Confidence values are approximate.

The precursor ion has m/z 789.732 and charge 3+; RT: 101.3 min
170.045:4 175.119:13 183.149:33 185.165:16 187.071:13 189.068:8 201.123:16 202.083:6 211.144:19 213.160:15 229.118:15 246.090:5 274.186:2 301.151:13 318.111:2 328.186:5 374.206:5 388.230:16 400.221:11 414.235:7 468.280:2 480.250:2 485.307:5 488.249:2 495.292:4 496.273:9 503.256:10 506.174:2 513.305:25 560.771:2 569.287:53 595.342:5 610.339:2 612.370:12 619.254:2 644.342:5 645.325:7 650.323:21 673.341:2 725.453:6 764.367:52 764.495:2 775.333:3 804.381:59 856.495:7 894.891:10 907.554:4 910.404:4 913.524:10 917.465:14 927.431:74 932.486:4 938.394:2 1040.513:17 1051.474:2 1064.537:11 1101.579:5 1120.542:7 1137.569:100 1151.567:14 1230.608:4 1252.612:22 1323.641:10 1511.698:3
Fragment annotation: 175.119 (y1), 274.186 (y2), 388.230 (y3), 503.256 (y4), 650.323 (y5), 764.367 (y6), 927.431 (y7), 1040.513 (y8), 1137.569 (y9), 569.287 (y9²⁺), 1323.641 (y11), 1511.698 (y13), 213.160 (b2), 414.235 (b4), 513.305 (b5), 612.370 (b6), 725.453 (b7), 856.495 (b8), 913.524 (b9), 1101.579 (b11), 1230.608 (b12), 910.404 (y7-NH3), 1120.542 (y9-NH3), 560.771 (y9-NH3²⁺), 495.292 (b5-H2O), 496.273 (b5-NH3), 595.342 (b6-NH3), 185.165 (a2), 485.307 (a5), 183.149 (int. PL-CO), 187.071 (int. GE), 189.068 (int. MG), 202.083 (int. SN), 211.144 (int. PL), 246.090 (int. GMG), 301.151 (int. VSN), 318.111 (int. MGE), 374.206 (int. PLY), 400.221 (int. VSNV), 488.249 (int. PLYN)
Leading candidate: LVSNVVLMGMGEPLYNFDNVR - 99%
Modifications: none
Theoretical neutral mass: 2366.1763 Da
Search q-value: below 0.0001
Precursor neutral mass: 2366.174 Da
Order not shown by the fragments: L1-V2, S3-N4
Further peaks fit a co-eluting peptide: DIVTSFLPGWTGMR, 2+, precursor 790.40. Ions: 229.118 (b2), 328.186 (b3), 804.381 (y7), 917.465 (y8), 1064.537 (y9), 1151.567 (y10), 1252.612 (y11)

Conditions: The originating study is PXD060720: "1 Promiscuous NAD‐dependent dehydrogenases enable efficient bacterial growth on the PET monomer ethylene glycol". Sample from Paracoccus denitrificans SD1. The sample: material: cells. Cleaved with trypsin. Instrument = Orbitrap Exploris 480; fragmentation = HCD.